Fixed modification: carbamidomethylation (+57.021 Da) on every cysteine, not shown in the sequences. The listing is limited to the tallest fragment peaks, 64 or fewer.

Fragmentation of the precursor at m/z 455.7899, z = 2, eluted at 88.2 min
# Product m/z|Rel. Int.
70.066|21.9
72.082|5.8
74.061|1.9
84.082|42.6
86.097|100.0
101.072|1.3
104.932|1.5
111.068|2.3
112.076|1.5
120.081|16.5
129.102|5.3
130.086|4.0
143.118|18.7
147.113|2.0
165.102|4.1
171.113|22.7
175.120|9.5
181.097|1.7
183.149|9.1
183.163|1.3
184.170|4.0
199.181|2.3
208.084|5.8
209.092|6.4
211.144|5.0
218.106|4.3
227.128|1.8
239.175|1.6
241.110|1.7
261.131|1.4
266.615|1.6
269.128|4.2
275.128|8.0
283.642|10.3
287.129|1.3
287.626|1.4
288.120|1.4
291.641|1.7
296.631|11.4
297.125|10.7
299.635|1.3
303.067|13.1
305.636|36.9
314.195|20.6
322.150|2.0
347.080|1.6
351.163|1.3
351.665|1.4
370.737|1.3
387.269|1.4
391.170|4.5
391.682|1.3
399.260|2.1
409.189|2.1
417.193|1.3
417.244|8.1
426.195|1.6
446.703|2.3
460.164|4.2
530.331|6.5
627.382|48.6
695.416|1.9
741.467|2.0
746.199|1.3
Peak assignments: y1 at 175.120 | y3 at 417.244 | y4 at 530.331 | y5 at 627.382 | y5++ at 314.195 | y6++ at 370.737 | b2 at 171.113 | a2 at 143.118 | int. LP-CO at 183.149 | int. LP at 211.144 | immonium P at 70.066 | immonium L/I at 86.097
Candidate: GLLPLLER - very likely, 95%
PTMs: none; Theoretical neutral mass: 909.5648 Da; Precursor mass error: +0.5 ppm; Share of listed intensity explained: 51%; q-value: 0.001; Protein match: 2,5-dioxopentanoate dehydrogenase (Pden_4665, A1BB32); Residues: 437-444; Observed mass: 909.565 Da

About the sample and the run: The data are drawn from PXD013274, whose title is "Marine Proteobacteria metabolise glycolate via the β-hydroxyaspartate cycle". The origin of the sample is Paracoccus denitrificans PD1222. Conditions of this sample: strain: PD1222; material: cells; time: mid-exponential phase; extract: SDS lysate, tryptic peptides (SP3). Proteolytic enzyme: trypsin. Which instrument? Q Exactive.